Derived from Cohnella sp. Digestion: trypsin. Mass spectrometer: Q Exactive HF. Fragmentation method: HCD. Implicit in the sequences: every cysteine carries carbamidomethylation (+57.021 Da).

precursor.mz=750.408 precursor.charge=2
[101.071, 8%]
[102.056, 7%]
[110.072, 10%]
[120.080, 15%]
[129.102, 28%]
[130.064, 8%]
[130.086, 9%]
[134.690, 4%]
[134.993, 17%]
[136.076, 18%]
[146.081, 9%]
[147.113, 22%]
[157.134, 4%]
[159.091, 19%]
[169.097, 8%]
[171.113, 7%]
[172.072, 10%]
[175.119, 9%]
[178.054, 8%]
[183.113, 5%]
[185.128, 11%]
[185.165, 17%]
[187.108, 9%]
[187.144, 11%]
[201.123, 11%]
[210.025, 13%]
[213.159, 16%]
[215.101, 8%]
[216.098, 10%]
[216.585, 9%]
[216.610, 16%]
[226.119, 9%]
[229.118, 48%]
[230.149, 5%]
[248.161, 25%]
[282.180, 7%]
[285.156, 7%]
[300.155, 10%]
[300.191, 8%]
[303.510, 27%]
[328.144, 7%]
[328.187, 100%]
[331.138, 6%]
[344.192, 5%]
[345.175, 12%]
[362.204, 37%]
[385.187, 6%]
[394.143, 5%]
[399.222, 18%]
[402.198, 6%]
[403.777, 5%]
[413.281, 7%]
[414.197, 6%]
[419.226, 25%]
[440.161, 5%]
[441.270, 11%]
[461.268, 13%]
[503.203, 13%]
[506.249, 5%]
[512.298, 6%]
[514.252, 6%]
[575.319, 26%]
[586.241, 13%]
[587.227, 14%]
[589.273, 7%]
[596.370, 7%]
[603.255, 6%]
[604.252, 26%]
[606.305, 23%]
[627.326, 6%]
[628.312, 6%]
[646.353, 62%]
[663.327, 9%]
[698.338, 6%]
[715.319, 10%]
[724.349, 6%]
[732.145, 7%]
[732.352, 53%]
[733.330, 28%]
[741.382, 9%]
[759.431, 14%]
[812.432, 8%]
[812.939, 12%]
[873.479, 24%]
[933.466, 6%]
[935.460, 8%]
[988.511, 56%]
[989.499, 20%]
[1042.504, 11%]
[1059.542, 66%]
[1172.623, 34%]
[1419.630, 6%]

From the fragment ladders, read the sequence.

For precursor m/z 750.408 and charge 2+: neutral mass 1498.801 Da.

y series, read from the C-terminus, beginning at water plus a proton (19.018):
y1 147.113: +128.095 = K
y2 248.161: +101.048 = T
y3 362.204: +114.043 = N
y4 461.268: +99.064 = V
y5 575.319: +114.051 = N
y6 646.353: +71.034 = A
y7 759.431: +113.078 = L/I
y8 873.479: +114.048 = N
y9 988.511: +115.032 = D
y10 1059.542: +71.031 = A
y11 1172.623: +113.081 = L/I
MH+ exceeds the last y ion by 327.19, corresponding to a gap (residues unknown)

b-ion series, N-terminus onward, starting at 1.007 (a proton):
b2 229.118: +228.111 = a gap, perhaps D + L/I, or E + V, or M + P
b3 328.187: +99.069 = V
b4 441.270: +113.083 = L/I
b ion 741.382: +300.112 = a gap, perhaps H + Y, or N + W

These steps get as far as <gap 228.111>VLADNLANVNTK, leaving the gaps open. L = Leu or Ile.

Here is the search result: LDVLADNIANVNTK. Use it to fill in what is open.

228.111 Da is LD, whose residues add up to 228.111.
Whole peptide: calculated 1498.799 Da, measured 1498.801.

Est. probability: 99%
Peaks accounted for: 328.187: b3+, 1059.542: y10+, 646.353: y6+, 988.511: y9+, 229.118: b2+, 362.204: y3+, 1172.623: y11+, 129.102: y1-H2O+, 575.319: y5+, 248.161: y2+, 873.479: y8+, 147.113: y1+, 399.222: internal DVLA, 185.165: internal VL-CO, 213.159: internal VL, 759.431: y7+, 461.268: y4+, 345.175: y3-NH3+, 185.128: internal LA, 201.123: a2+, 441.270: b4+, 300.155: internal LAD, 216.098: internal NT, 130.086: y1-NH3+, 187.108: internal DV-CO, 741.382: b7+, 215.101: internal DV, 300.191: a3+, 285.156: internal ANV, 724.349: b7-NH3+, 414.197: internal LADN, 230.149: y2-H2O+, 344.192: y3-H2O+, 157.134: internal LA-CO